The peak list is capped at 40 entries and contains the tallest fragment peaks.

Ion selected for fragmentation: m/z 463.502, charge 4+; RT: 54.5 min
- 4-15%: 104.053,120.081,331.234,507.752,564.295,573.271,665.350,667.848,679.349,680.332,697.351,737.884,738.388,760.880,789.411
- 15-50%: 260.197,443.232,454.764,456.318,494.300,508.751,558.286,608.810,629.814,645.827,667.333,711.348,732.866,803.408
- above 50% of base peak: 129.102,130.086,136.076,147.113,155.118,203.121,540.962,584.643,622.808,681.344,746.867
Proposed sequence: VMLAERRGSDELYAIK
Estimated confidence: 0.99
Mods: none
Share of listed intensity explained: 52%
Bond coverage: 8 of 15
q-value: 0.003
From protein: Protein kinase C gamma type (Prkcg, P63318)
Organism: Mus musculus
Measured neutral mass: 1849.979 Da
Annotated peaks: 147.113 (y1) | 260.197 (y2) | 331.234 (y3) | 494.300 (y4) | 540.962 (y14+++) | 584.643 (y15+++) | 558.286 (b10++) | 622.808 (b11++) | 679.349 (b12++) | 760.880 (b13++) | 129.102 (y1-H2O) | 130.086 (y1-NH3) | 203.121 (a2) | 104.053 (imm(M)) | 136.076 (imm(Y))

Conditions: Derived from Mus musculus. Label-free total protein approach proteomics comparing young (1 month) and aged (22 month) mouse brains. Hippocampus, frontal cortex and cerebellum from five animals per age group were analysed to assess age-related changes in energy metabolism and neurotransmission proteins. Conditions of this sample: strain: C57BL/10J; extract: SDS lysate, MED FASP LysC and trypsin digest. Proteolysis was carried out with trypsin. Instrument: Q Exactive HF, HCD.